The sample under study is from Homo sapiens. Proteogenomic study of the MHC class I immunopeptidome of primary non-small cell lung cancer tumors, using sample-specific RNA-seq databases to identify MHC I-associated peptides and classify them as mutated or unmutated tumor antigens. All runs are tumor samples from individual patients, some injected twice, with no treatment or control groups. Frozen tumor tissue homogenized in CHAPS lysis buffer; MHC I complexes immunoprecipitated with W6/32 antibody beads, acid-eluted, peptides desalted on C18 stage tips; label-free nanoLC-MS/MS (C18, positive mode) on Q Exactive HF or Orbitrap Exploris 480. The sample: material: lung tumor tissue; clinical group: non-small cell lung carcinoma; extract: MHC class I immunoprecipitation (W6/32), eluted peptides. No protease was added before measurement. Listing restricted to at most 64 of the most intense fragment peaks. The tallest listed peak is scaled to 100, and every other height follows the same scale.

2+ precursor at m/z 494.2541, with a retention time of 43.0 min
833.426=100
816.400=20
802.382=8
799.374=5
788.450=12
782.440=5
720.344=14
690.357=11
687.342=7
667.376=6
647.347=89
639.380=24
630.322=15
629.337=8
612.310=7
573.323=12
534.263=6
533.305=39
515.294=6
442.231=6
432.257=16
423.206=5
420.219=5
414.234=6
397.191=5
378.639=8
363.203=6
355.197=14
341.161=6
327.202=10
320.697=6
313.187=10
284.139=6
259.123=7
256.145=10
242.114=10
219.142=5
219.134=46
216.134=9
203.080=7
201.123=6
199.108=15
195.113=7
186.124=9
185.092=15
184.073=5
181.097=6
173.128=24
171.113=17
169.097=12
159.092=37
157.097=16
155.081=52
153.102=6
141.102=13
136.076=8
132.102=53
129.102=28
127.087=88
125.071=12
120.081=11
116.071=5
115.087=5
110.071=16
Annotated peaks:
| m/z | ion |
|---|---|
| 132.102 | y1 +L |
| 219.134 | y2 +S |
| 432.257 | y4 +GR |
| 533.305 | y5 +T |
| 647.347 | y6 +N |
| 833.426 | y7 +W |
| 155.081 | b2 +GP |
| 341.161 | b3 +W |
| 201.123 | y2-H2O |
| 515.294 | y5-H2O |
| 629.337 | y6-H2O |
| 630.322 | y6-NH3 |
| 816.400 | y7-NH3 |
| 127.087 | a2 |
| 256.145 | internal PW-CO |
| 284.139 | internal PW |
| 159.092 | immonium W |
Putative peptide: GPWNTGRSL (very high, 99%)
Mods: none
Precursor error: +0.3 ppm
Cleavages seen: 6 of 8
Order taken from the database: G1-P2, G6-R7